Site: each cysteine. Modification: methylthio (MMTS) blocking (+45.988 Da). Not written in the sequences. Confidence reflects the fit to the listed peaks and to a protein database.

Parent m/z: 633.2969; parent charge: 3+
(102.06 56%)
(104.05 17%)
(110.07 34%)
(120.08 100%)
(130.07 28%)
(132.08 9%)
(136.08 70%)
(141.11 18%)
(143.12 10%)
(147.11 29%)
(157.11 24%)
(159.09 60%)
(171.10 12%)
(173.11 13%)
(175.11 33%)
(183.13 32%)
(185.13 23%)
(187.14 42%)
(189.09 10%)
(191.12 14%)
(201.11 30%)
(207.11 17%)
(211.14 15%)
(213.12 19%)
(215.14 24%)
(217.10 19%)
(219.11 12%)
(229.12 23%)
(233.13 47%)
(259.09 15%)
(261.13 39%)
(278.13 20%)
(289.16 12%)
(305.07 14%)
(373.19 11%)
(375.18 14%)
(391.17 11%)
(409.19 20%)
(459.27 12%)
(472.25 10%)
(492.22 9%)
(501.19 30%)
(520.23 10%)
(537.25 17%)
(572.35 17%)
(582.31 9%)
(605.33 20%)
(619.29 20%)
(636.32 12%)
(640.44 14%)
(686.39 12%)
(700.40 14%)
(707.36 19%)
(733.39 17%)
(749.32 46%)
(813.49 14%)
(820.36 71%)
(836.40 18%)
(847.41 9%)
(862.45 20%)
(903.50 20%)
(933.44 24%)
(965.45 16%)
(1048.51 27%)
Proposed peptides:
1. [Gln->pyro-Glu]-QAAHTQEALEEAVQMMK, 99%
Calculated mass: 1896.8710 Da
Precursor error: -1.1 ppm
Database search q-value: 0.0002
Neutral mass: 1896.869 Da
Explained peaks: 147.11 (y1), 409.19 (y3), 537.25 (y4), 636.32 (y5), 707.36 (y6), 836.40 (y7), 965.45 (y8), 391.17 (b4), 492.22 (b5), 749.32 (b7), 820.36 (b8), 933.44 (b9), 261.13 (y2-NH3), 520.23 (y4-NH3), 619.29 (y5-NH3), 102.06 (imm. E), 104.05 (imm. M), 110.07 (imm. H)

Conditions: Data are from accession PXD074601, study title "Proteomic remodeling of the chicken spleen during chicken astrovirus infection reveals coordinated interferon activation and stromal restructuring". The biological material was derived from Gallus gallus. Sample details: strain: specific-pathogen-free White Leghorn; material: spleen; time: 4 days post-infection. The enzyme used for digestion was trypsin. Source instrument: Q Exactive.